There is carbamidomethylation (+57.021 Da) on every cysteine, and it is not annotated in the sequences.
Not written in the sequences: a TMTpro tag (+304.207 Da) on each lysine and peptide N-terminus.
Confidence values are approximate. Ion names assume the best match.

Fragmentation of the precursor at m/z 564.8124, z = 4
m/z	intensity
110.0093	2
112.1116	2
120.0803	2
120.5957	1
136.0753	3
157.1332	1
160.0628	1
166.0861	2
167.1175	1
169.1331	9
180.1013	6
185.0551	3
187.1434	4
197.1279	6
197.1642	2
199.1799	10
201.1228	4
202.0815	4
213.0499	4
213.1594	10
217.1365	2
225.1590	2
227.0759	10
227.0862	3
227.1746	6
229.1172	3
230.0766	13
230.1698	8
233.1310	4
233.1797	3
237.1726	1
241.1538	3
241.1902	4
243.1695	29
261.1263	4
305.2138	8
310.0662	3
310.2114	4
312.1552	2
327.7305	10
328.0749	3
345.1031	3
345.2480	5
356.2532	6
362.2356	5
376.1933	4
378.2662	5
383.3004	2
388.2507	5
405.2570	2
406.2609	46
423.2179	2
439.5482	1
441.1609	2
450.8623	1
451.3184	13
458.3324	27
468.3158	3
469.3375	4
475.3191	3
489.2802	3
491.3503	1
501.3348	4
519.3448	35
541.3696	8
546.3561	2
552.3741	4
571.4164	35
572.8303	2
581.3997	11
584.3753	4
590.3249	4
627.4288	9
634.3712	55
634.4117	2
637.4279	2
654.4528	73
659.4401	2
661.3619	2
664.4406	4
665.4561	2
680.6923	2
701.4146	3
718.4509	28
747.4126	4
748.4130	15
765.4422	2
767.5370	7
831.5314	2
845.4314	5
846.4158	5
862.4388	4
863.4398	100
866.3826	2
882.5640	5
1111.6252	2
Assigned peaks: 136.08 imm Y, 305.21 cleaved tag, 378.27 a1, 406.26 b1, 451.32 y1, 491.35 a2, 501.33 b2-H2O, 519.34 b2, 634.37 b3, 701.41 y3, 748.41 b4
Assignment: TLDNHLVGLCAGSYK
Estimated confidence: 0.90
Modifications: only the fixed ones | Molecular formula: C87[13C]14H164N22[15N]4O29S | Precursor mass error: -1.1 ppm | Intensity explained: 24% | Backbone bonds with an ion: 6 of 14 | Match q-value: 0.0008 | Protein: RCG57148 (rCG_57148, A6JCZ6) | Protein positions: 37-51 | Protein's organism: Rattus norvegicus

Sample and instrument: Sample origin: Rattus norvegicus. Conditions of this sample: material: primary neurons. Digestion was done with trypsin. The measurements were made on Orbitrap Exploris 480. Multiply charged fragments may be listed at their singly charged m/z, since the data were charge-deconvoluted.